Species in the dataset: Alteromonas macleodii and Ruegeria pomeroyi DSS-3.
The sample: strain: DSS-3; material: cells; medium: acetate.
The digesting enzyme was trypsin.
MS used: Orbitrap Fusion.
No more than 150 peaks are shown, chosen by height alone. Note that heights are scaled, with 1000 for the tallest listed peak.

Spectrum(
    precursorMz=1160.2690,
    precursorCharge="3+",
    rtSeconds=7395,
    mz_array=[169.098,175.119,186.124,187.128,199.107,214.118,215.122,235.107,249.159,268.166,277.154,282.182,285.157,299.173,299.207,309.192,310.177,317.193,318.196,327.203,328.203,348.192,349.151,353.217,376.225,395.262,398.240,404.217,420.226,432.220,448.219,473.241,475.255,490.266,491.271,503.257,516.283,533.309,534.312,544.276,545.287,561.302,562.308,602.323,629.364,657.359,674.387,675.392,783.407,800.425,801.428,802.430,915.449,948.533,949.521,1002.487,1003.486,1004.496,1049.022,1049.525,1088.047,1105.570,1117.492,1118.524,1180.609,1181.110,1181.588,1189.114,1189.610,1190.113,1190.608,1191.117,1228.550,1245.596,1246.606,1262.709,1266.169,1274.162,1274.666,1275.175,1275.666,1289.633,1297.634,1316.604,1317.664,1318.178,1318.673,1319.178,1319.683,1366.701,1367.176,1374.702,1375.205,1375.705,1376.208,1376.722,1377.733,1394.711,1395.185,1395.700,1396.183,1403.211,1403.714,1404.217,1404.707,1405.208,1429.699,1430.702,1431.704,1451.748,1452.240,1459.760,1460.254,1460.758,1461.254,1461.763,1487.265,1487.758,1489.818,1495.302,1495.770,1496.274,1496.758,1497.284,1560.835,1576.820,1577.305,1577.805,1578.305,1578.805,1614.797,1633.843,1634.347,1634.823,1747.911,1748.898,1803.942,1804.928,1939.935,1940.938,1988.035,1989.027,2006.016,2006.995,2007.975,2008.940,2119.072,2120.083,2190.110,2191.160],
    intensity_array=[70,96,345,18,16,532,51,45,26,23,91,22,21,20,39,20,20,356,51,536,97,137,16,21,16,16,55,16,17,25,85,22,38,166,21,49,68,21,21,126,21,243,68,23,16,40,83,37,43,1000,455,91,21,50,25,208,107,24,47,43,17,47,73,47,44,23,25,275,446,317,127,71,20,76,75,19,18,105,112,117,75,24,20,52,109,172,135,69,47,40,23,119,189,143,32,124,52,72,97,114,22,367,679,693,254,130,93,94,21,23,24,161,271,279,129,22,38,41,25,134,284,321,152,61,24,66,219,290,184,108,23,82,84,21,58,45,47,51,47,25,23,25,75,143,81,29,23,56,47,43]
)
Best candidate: NVLYAIGNSGLPALRPVAQDLAQDSDPTVADAAR
ID confidence: 0.99
Other possibilities: none in contention
PTMs: none; Share of listed intensity explained: 67%; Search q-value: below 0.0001; Protein's organism: Ruegeria pomeroyi; Neutral mass: 3477.785 Da
Peak identities:
| m/z | ion |
|---|---|
| 175.119 | y1 |
| 317.193 | y3 |
| 432.220 | y4 |
| 503.257 | y5 |
| 602.323 | y6 |
| 800.425 | y8 |
| 915.449 | y9 |
| 1002.487 | y10 |
| 1316.604 | y13 |
| 1429.699 | y14 |
| 1939.935 | y19 |
| 1189.114 | y23^2+ |
| 1274.162 | y25^2+ |
| 1374.702 | y27^2+ |
| 1403.211 | y28^2+ |
| 1459.760 | y29^2+ |
| 214.118 | b2 |
| 327.203 | b3 |
| 490.266 | b4 |
| 561.302 | b5 |
| 674.387 | b6 |
| 783.407 | y8-NH3 |
| 1228.550 | y12-NH3 |
| 309.192 | b3-H2O |
| 310.177 | b3-NH3 |
| 473.241 | b4-NH3 |
| 544.276 | b5-NH3 |
| 657.359 | b6-NH3 |
| 186.124 | a2 |
| 299.207 | a3 |
| 533.309 | a5 |
| 169.098 | int(PA) |
| 199.107 | int(PT) |
| 235.107 | int(YA) |
| 249.159 | int(LY-CO) |
| 268.166 | int(GLP) |
| 277.154 | int(LY) |
| 282.182 | int(LPA) |
| 285.157 | int(IGN) |
| 299.173 | int(VAQ) |
| 348.192 | int(LYA) |
| 376.225 | int(VLY) |
| 395.262 | int(LPAL) |
| 187.128 | a2 isotope |
| 215.122 | b2 isotope |
| 318.196 | y3 isotope |
| 328.203 | b3 isotope |
| 491.271 | b4 isotope |
| 562.308 | b5 isotope |
| 675.392 | b6 isotope |
| 801.428 | y8 isotope |
| 802.430 | y8 2nd isotope |
| 1003.486 | y10 isotope |
| 1004.496 | y10 2nd isotope |
| 1189.610 | y23^2+ isotope |
| 1190.113 | y23^2+ 2nd isotope |
| 1190.608 | y23^2+ 3rd isotope |
| 1274.666 | y25^2+ isotope |
| 1275.175 | y25^2+ 2nd isotope |
| 1275.666 | y25^2+ 3rd isotope |
| 1375.205 | y27^2+ isotope |
| 1375.705 | y27^2+ 2nd isotope |
| 1376.208 | y27^2+ 3rd isotope |
| 1403.714 | y28^2+ isotope |
| 1404.217 | y28^2+ 2nd isotope |
| 1404.707 | y28^2+ 3rd isotope |
| 1430.702 | y14 isotope |
| 1431.704 | y14 2nd isotope |
| 1460.254 | y29^2+ isotope |
| 1460.758 | y29^2+ 2nd isotope |
| 1461.254 | y29^2+ 3rd isotope |
| 1940.938 | y19 isotope |